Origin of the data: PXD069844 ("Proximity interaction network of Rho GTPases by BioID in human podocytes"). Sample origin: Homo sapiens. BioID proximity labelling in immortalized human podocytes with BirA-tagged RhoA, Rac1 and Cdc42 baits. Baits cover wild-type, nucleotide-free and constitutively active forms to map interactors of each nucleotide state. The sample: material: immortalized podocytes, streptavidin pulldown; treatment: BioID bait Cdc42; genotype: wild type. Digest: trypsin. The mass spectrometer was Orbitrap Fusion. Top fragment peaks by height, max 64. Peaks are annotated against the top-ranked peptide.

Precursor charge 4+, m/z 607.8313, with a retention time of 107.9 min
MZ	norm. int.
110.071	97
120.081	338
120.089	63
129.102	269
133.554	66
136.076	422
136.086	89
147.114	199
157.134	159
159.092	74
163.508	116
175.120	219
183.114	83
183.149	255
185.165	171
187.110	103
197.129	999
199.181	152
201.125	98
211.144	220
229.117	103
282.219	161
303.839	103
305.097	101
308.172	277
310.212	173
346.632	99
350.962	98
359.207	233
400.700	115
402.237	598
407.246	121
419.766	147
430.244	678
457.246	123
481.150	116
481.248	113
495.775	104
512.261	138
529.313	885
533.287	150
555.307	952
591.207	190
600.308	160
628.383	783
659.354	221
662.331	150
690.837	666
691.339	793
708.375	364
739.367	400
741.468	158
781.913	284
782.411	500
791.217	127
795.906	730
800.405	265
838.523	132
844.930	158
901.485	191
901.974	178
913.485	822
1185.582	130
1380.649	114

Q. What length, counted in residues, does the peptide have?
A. Length: 22 residues.

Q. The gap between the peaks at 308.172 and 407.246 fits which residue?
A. The match is valine (V): gap 99.074, residue mass 99.068.

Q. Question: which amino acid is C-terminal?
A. Arginine, i.e. R.

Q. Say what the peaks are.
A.
- y_1 +R, 175.12
- y_3 +SP, 359.21
- y_4 +A, 430.24
- y_5 +V, 529.31
- y_6 +V, 628.38
- y_7 +I, 741.47
- y_8 +P, 838.52
- y_8(2+), 419.77
- b_3 +GLH, 308.17
- b_4 +V, 407.25
- b_11(2+), 662.33
- b_12(2+) +G, 690.84
- b_13(2+) +P, 739.37
- b_14(2+) +L, 795.91
- int. PIV, 310.21
- imm H, 110.07
- b_12(2+)+i, 691.34

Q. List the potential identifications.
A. GLHVVEIREEC[Carboxymethyl]GPLPIVVASPR
Certainty: very strong, 99%
Other contenders: none in contention

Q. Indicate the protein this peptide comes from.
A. Small ribosomal subunit protein uS5m (MRPS5, P82675), residues 367 to 388.